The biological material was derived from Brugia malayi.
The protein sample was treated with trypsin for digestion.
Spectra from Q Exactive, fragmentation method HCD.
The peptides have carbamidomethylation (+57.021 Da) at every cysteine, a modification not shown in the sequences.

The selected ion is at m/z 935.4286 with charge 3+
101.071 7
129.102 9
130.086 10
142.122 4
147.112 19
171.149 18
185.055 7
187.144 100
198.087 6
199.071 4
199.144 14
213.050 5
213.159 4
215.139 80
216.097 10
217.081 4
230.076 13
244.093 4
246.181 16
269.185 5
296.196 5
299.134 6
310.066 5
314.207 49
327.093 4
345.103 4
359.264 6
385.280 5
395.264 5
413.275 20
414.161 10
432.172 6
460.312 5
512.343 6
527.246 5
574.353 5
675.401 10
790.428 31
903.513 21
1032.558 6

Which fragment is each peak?
147.11 = y1, 246.18 = y2, 359.26 = y3, 460.31 = y4, 574.35 = y5, 675.40 = y6, 790.43 = y7, 903.51 = y8, 1032.56 = y9, 215.14 = b2, 314.21 = b3, 413.28 = b4, 512.34 = b5, 129.10 = y1-H2O, 130.09 = y1-NH3, 296.20 = b3-H2O, 395.26 = b4-H2O, 187.14 = a2, 385.28 = a4, 171.15 = int. VV-CO, 198.09 = int. TN-H2O, 199.07 = int. DT-H2O, 199.14 = int. VV, 213.16 = int. IV, 216.10 = int. TN, 217.08 = int. DT, 230.08 = int. ND, 244.09 = int. NE, 345.10 = int. NDD, 432.17 = int. DTNT

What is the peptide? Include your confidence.
TIVVVNDDDNDNDNDNEIDTNTIVK (confidence 0.99)

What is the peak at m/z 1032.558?
m/z 1032.558 is labelled y9, which refers to the last 9 residues (EIDTNTIVK), charge 1+.

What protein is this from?
Bm8924 (Bm8924, A0A0H5S2S6), residues 391 to 415.

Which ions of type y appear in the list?
y1, y2, y3, y4, y5, y6, y7, y8 and y9.

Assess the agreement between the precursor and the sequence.
Calculated m/z 935.4283 implies an error of +0.3 ppm.